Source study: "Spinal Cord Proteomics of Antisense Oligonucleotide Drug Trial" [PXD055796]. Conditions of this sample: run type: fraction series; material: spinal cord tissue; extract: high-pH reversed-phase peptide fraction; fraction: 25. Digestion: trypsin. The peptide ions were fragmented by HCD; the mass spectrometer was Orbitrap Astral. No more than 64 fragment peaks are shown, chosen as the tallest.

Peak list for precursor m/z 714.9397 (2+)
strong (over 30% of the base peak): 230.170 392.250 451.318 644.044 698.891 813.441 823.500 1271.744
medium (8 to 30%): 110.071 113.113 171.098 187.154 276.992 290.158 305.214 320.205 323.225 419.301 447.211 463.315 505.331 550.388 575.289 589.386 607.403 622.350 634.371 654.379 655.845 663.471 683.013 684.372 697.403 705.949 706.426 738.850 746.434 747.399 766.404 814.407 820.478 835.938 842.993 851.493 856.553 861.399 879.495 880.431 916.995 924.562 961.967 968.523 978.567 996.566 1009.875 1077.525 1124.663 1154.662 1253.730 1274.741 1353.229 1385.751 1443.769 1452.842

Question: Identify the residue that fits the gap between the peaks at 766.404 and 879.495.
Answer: Delta = 113.091; match: leucine or isoleucine (L/I) (residue mass 113.084).

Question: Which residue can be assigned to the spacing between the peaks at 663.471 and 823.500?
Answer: The two peaks differ by 160.029; this matches cysteine (C) with carbamidomethylation, residue mass 160.031.

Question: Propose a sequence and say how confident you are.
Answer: [TMTpro]-SLTC[Carbamidomethyl]LVK[TMTpro]
Certainty: 0.99
Next best: -

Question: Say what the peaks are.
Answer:
m/z 823.500: y4
m/z 392.250: b1
m/z 451.318: y1
m/z 305.214: intact tag
m/z 879.495: b5
m/z 550.388: y2
m/z 505.331: b2
m/z 766.404: b4
m/z 705.949: prec-H2O²⁺
m/z 924.562: y5
m/z 851.493: a5
m/z 706.426: prec-NH3²⁺
m/z 978.567: b6
m/z 663.471: y3

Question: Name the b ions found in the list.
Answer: b1, b2, b4, b5 and b6.

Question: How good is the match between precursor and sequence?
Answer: Theory gives m/z 714.9406; the error is then -1.3 ppm.